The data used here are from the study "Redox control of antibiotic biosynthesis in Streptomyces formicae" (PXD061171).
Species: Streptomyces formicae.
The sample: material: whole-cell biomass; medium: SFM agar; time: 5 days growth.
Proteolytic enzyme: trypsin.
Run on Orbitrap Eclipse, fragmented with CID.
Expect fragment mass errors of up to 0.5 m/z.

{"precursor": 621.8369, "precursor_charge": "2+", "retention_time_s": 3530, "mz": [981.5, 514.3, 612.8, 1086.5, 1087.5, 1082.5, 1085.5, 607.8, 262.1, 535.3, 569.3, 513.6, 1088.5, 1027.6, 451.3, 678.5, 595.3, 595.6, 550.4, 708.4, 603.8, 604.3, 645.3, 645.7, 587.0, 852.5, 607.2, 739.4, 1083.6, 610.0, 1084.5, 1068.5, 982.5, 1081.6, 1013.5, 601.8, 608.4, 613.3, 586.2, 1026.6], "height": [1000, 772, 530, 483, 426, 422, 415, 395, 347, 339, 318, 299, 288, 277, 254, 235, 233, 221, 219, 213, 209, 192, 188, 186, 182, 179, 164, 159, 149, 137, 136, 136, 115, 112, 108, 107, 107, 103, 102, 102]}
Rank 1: (+304.21)-TEGFLESR (0.99)
Precursor mass error: +1.3 ppm
Intensity explained: 29%
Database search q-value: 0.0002
Order not fixed by the main ion series: T1-E2, G3-F4
Matched peaks:
y2	262.1
b2	535.3
parent-H2O^2+	612.8
y6	708.4
b4	739.4
b5	852.5
b6	981.5
b6 iso1	982.5
b7	1068.5